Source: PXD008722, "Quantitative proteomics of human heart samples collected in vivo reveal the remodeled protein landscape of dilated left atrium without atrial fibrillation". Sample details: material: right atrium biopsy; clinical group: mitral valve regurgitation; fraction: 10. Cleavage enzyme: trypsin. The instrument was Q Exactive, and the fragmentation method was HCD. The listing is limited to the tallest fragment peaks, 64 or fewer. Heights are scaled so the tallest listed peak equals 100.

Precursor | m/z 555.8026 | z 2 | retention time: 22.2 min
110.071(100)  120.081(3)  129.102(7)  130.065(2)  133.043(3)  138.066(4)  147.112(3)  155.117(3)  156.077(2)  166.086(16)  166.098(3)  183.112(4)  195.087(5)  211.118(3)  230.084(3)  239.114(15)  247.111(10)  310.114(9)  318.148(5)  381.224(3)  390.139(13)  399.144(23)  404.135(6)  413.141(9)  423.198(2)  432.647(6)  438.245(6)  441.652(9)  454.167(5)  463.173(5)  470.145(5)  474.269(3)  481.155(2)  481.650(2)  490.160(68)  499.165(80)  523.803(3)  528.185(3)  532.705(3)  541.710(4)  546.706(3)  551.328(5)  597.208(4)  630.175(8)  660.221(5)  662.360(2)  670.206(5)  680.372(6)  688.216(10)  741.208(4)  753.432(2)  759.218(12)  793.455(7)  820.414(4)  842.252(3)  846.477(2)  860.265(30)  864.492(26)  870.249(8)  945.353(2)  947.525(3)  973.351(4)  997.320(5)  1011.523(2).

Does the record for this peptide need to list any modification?
Yes. Reportable: oxidation on M2.

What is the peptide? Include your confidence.
VM[Oxidation]ALELGPHK (prob. 99%)

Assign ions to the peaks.
110.07 → imm(H)
864.49 → y8
247.11 → b2
793.46 → y7
129.10 → y1-H2O
438.25 → y4
680.37 → y6
318.15 → b3
551.33 → y5
183.11 → b2-CH4SO
523.80 → precursor-CH4SO(2+)
947.53 → y9-CH4SO
381.22 → y3
147.11 → y1
662.36 → y6-H2O
1011.52 → y9
846.48 → y8-H2O

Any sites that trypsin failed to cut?
Zero.